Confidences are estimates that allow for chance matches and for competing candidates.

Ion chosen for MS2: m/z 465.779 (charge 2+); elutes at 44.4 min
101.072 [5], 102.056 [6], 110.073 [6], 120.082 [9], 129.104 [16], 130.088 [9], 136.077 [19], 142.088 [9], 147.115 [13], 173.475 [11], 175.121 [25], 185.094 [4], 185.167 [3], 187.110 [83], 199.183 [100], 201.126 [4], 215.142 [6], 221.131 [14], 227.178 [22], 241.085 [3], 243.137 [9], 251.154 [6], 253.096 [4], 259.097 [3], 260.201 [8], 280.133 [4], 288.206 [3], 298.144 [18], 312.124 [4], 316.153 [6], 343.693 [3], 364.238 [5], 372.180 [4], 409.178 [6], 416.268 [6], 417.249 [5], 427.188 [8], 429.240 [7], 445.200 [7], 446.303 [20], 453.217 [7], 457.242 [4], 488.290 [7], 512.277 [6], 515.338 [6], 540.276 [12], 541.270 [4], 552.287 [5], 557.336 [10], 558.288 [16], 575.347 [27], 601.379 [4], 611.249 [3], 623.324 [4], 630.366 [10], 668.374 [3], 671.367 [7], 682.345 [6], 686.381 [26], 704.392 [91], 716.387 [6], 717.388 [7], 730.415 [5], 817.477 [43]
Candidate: LLEEK[Carboxymethyl]LK [75%]
Observed mass: 929.543 Da
Explained peaks: 102.056: imm E, 129.104: y(1)-H2O, 130.088: y(1)-NH3, 147.115: y(1), 199.183: a(2), 215.142: internal-LE-CO, 227.178: b(2), 241.085: internal-EE-H2O, 243.137: internal-LE, 259.097: internal-EE, 260.201: y(2), 298.144: internal-EK[Carboxymethyl]-H2O, 316.153: internal-EK[Carboxymethyl], 343.693: y(5)-H2O++, 372.180: internal-LEE, 427.188: internal-EEK[Carboxymethyl]-H2O, 429.240: internal-EK[Carboxymethyl]L, 445.200: internal-EEK[Carboxymethyl], 446.303: y(3), 557.336: y(4)-H2O, 558.288: internal-LEEK[Carboxymethyl], 575.347: y(4), 671.367: b(5), 686.381: y(5)-H2O, 704.392: y(5), 817.477: y(6)

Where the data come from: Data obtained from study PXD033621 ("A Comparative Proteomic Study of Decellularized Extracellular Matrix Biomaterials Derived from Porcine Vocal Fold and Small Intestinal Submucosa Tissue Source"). Derived from Sus scrofa. The sample: material: small intestinal submucosa; treatment: decellularized (commercial). Protease: trypsin. Acquired on Orbitrap Fusion.